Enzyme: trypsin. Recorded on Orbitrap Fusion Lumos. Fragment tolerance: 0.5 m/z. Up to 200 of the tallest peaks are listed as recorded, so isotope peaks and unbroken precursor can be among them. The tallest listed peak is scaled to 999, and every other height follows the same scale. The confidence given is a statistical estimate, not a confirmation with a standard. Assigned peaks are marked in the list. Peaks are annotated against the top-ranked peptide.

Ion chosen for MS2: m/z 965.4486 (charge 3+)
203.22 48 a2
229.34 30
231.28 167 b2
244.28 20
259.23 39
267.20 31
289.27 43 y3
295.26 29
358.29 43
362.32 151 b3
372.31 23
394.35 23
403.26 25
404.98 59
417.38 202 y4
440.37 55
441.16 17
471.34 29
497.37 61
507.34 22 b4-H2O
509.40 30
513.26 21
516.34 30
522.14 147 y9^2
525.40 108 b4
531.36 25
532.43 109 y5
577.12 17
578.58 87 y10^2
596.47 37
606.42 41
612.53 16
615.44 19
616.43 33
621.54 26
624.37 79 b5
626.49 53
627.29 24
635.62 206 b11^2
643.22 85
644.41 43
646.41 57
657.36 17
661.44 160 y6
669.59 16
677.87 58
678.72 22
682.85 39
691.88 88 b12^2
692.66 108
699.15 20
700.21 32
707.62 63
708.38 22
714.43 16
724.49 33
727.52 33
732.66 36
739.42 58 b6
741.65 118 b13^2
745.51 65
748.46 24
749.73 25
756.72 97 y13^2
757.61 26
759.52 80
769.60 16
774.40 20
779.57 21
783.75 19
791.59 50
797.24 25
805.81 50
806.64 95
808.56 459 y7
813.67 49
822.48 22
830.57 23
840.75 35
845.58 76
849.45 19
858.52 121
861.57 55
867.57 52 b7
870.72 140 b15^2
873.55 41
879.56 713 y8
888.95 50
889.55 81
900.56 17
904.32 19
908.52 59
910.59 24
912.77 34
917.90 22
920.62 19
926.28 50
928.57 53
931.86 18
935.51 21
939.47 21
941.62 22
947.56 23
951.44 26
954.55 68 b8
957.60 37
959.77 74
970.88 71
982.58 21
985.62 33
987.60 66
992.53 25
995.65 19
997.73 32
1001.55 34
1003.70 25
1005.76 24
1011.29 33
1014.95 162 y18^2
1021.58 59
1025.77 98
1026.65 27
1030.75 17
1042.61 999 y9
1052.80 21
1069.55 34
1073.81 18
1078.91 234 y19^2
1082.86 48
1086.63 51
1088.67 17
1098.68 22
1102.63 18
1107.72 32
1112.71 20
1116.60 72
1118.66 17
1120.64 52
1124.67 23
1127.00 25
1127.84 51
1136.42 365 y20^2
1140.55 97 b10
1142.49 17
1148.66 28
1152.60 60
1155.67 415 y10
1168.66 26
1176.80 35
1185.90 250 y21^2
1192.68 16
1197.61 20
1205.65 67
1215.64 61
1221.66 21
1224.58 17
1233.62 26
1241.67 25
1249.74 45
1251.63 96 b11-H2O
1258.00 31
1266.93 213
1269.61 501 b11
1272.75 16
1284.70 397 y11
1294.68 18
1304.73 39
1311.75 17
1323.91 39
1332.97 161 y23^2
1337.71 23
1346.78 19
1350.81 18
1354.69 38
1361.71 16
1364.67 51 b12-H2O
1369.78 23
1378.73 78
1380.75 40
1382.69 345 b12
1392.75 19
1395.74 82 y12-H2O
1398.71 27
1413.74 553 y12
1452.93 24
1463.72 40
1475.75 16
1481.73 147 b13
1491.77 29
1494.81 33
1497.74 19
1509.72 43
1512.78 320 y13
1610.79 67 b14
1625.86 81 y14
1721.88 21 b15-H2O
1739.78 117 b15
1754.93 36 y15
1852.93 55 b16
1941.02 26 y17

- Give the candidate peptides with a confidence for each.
  TEMYVDKSGEEIVEELYAFEDKGGR (confidence 99%)

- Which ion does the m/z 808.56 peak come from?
  The ion y7 accounts for m/z 808.56: the last 7 residues (FEDKGGR), charge 1+.

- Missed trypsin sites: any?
  2, after K7 and K22.

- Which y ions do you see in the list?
  y3, y4, y5, y6, y7, y8, y9, y10, y11, y12, y13, y14, y15, y17, y18, y19, y20, y21 and y23.